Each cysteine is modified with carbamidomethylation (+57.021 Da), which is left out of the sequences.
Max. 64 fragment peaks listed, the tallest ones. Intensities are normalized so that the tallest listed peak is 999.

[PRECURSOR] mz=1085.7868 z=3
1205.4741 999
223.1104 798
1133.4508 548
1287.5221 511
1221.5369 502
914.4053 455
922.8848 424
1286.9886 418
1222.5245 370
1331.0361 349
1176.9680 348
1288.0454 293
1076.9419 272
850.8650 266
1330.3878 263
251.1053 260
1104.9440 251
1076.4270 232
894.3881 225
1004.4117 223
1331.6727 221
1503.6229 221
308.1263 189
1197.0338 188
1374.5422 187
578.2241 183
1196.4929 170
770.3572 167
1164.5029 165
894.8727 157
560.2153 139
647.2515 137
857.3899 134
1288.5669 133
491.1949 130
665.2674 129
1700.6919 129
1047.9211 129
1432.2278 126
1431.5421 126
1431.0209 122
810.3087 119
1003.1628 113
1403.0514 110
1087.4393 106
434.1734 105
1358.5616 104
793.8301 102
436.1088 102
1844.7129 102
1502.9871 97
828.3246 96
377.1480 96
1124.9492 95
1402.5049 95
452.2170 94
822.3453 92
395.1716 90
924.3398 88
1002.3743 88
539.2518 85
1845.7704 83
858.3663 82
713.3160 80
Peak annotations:
* 452.2170 = y4
* 539.2518 = y5
* 713.3160 = y7
* 770.3572 = y8
* 857.3899 = y9
* 914.4053 = y10
* 1164.5029 = y12
* 1221.5369 = y13
* 1358.5616 = y14
* 793.8301 = y18(2+)
* 822.3453 = y19(2+)
* 1700.6919 = y20
* 850.8650 = y20(2+)
* 922.8848 = y22(2+)
* 1004.4117 = y23(2+)
* 1047.9211 = y24(2+)
* 1076.4270 = y25(2+)
* 1104.9440 = y26(2+)
* 1133.4508 = y27(2+)
* 1176.9680 = y28(2+)
* 1205.4741 = y29(2+)
* 251.1053 = b2
* 308.1263 = b3
* 1431.0209 = b35(2+)
* 1124.9492 = y27-NH3(2+)
* 1196.4929 = y29-H2O(2+)
* 377.1480 = b4-H2O
* 434.1734 = b5-H2O
* 491.1949 = b6-H2O
* 578.2241 = b7-H2O
* 828.3246 = b9-H2O
* 223.1104 = a2
Proposed peptide: SYGSGGSSYGSGGGSYGSGGGGGGHGSYGSGSSSGGYR
Est. probability: 99%
Competing matches: n/a
Formula: C131H183N43O56
Theoretical neutral mass: 3254.2794 Da
Error: +18.2 ppm
Bonds covered: 23 of 37
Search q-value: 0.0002
Protein: Keratin, type II cytoskeletal 1 (KRT1, P04264)
Location: 551-588
Protein's organism: Homo sapiens
Precursor neutral mass: 3254.339 Da
Termini: one end was not made by the enzyme
Residues whose order the peaks leave open: S1-Y2, S4-Y9, G17-S18, S27-Y28, G36-R38

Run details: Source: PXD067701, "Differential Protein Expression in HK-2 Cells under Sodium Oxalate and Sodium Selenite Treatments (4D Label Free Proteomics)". Sample source (organism): Homo sapiens. The sample: strain: HK-2; material: cells; treatment: sodium oxalate. Digestion enzyme: trypsin. Note that the data were acquired on Q Exactive with HCD fragmentation.